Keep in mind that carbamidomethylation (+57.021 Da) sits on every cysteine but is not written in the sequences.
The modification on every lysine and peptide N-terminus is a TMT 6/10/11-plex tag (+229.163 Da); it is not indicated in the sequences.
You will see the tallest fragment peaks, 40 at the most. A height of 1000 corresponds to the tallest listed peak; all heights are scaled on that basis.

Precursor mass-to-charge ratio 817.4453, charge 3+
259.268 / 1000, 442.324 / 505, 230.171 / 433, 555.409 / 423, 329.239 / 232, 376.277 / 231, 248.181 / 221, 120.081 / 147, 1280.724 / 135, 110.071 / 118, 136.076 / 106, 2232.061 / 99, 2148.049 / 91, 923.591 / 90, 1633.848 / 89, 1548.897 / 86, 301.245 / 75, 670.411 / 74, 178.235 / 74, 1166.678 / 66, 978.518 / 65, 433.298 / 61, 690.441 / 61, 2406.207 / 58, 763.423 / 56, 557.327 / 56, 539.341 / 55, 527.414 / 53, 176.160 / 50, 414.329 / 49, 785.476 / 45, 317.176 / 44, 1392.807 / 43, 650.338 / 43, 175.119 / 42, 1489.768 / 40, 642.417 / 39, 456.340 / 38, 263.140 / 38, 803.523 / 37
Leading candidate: FN(+0.98)TGISQLM(+15.99)VFINEAYK (confidence 50%) / other (confidence 50%)
Observed mass: 2449.314 Da
What each peak is: 376.277 y1, 539.341 y2, 650.338 b4, 763.423 b5, 978.518 b7, 120.081 immonium F, 136.076 immonium Y, 230.171 tag ion

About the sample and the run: Sample from Bacillus subtilis PY79. Sample details: strain: PY79; material: mature spores; extract: high pH reversed-phase peptide fraction; fraction: 6. Digested with trypsin. The measurements were made on Orbitrap Fusion.